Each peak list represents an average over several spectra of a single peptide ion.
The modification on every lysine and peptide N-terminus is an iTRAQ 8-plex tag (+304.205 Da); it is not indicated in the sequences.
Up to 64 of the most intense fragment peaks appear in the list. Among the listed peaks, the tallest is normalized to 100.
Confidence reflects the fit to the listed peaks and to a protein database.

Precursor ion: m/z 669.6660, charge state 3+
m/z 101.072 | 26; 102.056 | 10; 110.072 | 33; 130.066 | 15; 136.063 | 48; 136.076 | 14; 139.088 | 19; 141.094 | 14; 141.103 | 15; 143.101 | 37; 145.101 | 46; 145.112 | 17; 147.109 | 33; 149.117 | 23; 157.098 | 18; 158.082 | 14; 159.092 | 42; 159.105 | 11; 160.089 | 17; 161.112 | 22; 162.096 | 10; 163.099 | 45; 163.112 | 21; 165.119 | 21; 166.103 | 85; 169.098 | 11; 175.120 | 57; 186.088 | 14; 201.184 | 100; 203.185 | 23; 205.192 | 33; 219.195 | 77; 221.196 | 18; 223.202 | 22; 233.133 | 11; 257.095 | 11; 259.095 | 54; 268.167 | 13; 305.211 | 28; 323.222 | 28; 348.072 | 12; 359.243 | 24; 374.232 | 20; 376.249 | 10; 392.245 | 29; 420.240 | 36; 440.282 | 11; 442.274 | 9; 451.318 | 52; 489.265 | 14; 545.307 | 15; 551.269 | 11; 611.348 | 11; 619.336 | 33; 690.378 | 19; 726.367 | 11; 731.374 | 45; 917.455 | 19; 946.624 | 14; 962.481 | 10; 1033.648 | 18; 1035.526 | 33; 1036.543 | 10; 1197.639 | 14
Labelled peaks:
101.072 → imm. Q
102.056 → imm. E
159.092 → imm. W
175.120 → y1
305.211 → cleaved tag
359.243 → y3
392.245 → a1
420.240 → b1
545.307 → y5
619.336 → b3
690.378 → b4
731.374 → y7
917.455 → y8
962.481 → b7
Proposed sequence: DAQASGQQWGEADLAR
Probability correct: 99%
Modifications: only the fixed ones | Explained intensity: 24% | Backbone bonds with an ion: 9 of 15 | Order taken from the database: A2-Q3, S5-Q7, G10-E11, A12-D13, L14-A15

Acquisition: Source organism: Escherichia coli. Fragment ions were generated by HCD.